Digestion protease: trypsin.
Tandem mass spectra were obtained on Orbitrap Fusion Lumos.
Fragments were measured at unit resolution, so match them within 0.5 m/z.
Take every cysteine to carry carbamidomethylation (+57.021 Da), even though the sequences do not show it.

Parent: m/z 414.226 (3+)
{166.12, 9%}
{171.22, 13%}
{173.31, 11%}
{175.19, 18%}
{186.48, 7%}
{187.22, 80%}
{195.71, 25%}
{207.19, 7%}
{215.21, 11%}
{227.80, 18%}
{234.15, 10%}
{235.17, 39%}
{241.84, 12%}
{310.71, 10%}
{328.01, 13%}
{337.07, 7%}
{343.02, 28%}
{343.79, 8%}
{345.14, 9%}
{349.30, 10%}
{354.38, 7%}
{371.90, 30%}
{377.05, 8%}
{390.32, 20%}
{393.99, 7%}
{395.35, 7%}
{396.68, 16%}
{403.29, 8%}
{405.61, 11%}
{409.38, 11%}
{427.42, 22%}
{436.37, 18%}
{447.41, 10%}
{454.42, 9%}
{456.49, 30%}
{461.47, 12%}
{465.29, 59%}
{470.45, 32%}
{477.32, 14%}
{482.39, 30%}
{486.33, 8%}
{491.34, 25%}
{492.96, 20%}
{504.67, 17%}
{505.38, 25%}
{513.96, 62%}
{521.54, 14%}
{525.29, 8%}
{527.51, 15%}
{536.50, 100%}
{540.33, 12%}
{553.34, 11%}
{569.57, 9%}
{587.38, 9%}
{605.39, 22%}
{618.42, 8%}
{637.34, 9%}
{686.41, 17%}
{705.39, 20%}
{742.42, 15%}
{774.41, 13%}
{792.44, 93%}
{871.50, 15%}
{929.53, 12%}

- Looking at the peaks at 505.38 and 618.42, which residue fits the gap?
  They sit 113.04 apart, and that matches leucine or isoleucine (L/I) (residue mass 113.08).

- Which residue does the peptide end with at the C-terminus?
  Arginine, written R.

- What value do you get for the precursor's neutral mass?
  1239.656 Da, i.e. (m/z − 1.00728) × 3.

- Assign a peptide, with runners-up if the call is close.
  1. TIPHSSLDSKR, near certain, 99%

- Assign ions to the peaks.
  792.44 (y7) | 187.22 (a2) | 513.96 (y9++) | 465.29 (y8++) | 456.49 (y8-H2O++) | 195.71 (y3++) | 505.38 (y4) | 605.39 (b6-H2O) | 390.32 (y3) | 705.39 (y6) | 175.19 (y1) | 396.68 (y7++) | 929.53 (y8) | 215.21 (b2) | 618.42 (y5) | 207.19 (y5+++)

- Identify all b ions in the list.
  b2.

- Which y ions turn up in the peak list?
  y1, y3, y4, y5, y6, y7, y8 and y9.

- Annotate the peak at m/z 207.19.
  For m/z 207.19, the assignment is y5+++: the last 5 residues (LDSKR), charge 3+.